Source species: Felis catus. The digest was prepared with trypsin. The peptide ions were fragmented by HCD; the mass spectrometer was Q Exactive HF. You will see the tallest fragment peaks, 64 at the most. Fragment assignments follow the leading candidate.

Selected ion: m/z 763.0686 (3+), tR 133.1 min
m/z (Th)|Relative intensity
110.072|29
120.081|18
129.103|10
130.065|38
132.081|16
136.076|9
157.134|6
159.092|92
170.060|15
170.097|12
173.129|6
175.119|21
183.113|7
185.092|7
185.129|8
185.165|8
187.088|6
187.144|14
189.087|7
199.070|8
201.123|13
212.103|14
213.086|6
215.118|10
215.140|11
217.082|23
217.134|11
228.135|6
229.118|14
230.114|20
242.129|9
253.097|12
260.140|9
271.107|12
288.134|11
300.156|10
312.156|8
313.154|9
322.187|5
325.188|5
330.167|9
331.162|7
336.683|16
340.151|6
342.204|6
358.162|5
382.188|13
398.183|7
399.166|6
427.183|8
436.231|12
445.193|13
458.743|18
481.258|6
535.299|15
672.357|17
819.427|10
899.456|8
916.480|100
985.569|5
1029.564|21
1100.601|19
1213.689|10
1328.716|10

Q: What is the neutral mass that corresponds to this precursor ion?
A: 2286.184 Da, which is the difference m/z − 1.00728 multiplied by 3.

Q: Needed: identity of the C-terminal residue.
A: Arginine [R].

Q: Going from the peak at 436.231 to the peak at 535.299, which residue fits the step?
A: Here the gap is 99.068, a match for valine (V) with its residue mass of 99.068.

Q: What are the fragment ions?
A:
* 175.119 = y1 +R
* 322.187 = y2 +F
* 436.231 = y3 +N
* 535.299 = y4 +V
* 672.357 = y5 +H
* 336.683 = y5²⁺
* 819.427 = y6 +F
* 916.480 = y7 +P
* 458.743 = y7²⁺
* 1029.564 = y8 +L
* 1100.601 = y9 +A
* 1213.689 = y10 +L
* 1328.716 = y11 +D
* 288.134 = b2 +WT
* 899.456 = y7-NH3
* 398.183 = b3-H2O
* 399.166 = b3-NH3
* 260.140 = a2
* 157.134 = internal LA-CO
* 173.129 = internal LS-CO
* 183.113 = internal LS-H2O
* 185.129 = internal LA
* 187.144 = internal TL-CO
* 189.087 = internal SE-CO
* 199.070 = internal SE-H2O
* 201.123 = internal LS
* 212.103 = internal TQ-H2O
* 215.140 = internal TL
* 217.082 = internal SE
* 229.118 = internal LD
* 230.114 = internal TQ
* 300.156 = internal DLA
* 312.156 = internal LSE-H2O
* 330.167 = internal LSE
* 331.162 = internal TQT
* 340.151 = internal ELD-H2O
* 342.204 = internal LDL
* 358.162 = internal ELD
* 382.188 = internal PFH
* 445.193 = internal SELD
* 481.258 = internal PFHV
* 110.072 = imm. H
* 120.081 = imm. F
* 159.092 = imm. W

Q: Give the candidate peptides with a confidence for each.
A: WTQTLSELDLALPFHVNFR
Match confidence: 99%
Other candidates: -

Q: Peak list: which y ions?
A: y1, y2, y3, y4, y5, y6, y7, y8, y9, y10 and y11.

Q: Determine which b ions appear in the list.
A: b2.

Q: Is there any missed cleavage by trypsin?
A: None present.

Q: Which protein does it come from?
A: Nuclear migration protein nudC (NUDC, A0ABI8A7A7), residues 175 to 193.